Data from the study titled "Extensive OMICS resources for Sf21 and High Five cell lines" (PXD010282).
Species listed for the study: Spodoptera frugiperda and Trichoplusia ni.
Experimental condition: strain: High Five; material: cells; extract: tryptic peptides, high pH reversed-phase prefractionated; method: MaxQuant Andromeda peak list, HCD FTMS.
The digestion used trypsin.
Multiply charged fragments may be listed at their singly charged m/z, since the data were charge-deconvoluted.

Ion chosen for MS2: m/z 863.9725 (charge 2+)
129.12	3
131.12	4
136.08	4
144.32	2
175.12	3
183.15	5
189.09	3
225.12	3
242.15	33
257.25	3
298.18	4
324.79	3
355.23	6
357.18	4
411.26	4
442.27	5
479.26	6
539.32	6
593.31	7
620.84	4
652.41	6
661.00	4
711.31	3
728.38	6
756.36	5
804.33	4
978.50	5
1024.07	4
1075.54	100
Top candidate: LQLSPIPPGINNYSTL (strong)
Mods: none
Intensity explained: 77%
Source protein: G-protein coupled receptor 143-like (LOC113506155, A0A7E5WWY9)
Organism: Trichoplusia ni
Order not fixed by the main ion series: L1-Q2, P8-L16
Labelled peaks:
y9: 978.50
y10: 1075.54
b2: 242.15
b3: 355.23
b4: 442.27
b5: 539.32
b6: 652.41
b2-17: 225.12
int ST: 189.09
int LSP: 298.18
int LSPI: 411.26
int PPGIN: 479.26
int PPGINN: 593.31
imm(Y): 136.08